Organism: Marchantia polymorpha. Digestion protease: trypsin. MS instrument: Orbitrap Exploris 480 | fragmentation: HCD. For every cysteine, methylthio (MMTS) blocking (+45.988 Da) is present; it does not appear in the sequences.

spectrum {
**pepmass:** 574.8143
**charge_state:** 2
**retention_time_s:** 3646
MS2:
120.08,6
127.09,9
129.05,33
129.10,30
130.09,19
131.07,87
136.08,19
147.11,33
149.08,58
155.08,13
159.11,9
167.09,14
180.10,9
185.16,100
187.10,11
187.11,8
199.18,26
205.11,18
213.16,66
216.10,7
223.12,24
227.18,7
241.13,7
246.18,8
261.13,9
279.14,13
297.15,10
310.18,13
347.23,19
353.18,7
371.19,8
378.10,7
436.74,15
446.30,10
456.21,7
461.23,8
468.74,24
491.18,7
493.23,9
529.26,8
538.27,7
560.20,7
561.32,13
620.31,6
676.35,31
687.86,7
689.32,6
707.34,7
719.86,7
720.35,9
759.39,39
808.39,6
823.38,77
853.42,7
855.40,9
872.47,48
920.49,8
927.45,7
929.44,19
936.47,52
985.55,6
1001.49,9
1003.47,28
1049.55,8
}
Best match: VLIM(ox)DDVTVK
ID confidence: 99%
PTMs: oxidation on M4 | Formula: C50H89N11O17S | Error: -1.6 ppm | Bonds covered: 9 of 9 | Observed mass: 1147.614 Da | Order not shown by the fragments: none
Assigned peaks: 147.11 -> y1, 246.18 -> y2, 347.23 -> y3, 446.30 -> y4, 561.32 -> y5, 676.35 -> y6, 823.38 -> y7, 936.47 -> y8, 468.74 -> y8^2+, 1049.55 -> y9, 213.16 -> b2, 129.10 -> y1-H2O, 130.09 -> y1-NH3, 759.39 -> y7-CH4SO, 872.47 -> y8-CH4SO, 436.74 -> y8-CH4SO^2+, 985.55 -> y9-CH4SO, 185.16 -> a2, 378.10 -> M(ox)DD internal, 491.18 -> IM(ox)DD internal